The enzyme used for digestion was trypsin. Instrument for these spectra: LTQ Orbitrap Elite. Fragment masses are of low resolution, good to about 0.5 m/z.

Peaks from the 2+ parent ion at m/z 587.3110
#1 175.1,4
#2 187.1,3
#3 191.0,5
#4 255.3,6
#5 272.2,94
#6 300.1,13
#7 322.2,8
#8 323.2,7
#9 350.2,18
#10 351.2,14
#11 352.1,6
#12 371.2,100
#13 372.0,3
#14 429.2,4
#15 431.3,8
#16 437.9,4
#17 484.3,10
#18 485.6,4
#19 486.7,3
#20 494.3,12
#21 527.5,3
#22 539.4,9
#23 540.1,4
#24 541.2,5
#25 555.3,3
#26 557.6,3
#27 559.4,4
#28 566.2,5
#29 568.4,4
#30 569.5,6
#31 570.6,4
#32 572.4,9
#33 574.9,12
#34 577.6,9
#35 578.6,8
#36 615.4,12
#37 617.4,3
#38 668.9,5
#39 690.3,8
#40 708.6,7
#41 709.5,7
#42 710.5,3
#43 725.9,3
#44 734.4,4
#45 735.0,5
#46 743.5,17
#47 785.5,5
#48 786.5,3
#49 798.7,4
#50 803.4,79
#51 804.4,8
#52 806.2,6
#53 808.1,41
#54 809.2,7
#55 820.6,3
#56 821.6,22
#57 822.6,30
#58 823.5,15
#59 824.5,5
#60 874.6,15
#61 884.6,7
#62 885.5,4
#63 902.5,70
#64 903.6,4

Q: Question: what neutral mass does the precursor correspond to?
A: (m/z − 1.00728) × 2 = 1172.607 Da.

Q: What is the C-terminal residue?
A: R = arginine.

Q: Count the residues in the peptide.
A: Length: 10 residues.

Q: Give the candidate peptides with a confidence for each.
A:
1. DALMQMLVPR | 99%

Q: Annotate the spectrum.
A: 175.1 y(1) | 371.2 y(3) | 484.3 y(4) | 615.4 y(5) | 743.5 y(6) | 874.6 y(7) | 494.3 y(8)^2+ | 187.1 b(2) | 300.1 b(3) | 431.3 b(4) | 559.4 b(5) | 690.3 b(6) | 803.4 b(7) | 902.5 b(8) | 255.3 y(2)-NH3 | 541.2 b(5)-H2O | 785.5 b(7)-H2O | 884.6 b(8)-H2O | 272.2 y(2) or a(3) | 372.0 y(3) 13C | 804.4 b(7) 13C | 903.6 b(8) 13C

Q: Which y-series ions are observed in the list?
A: y1, y3, y4, y5, y6, y7 and y8.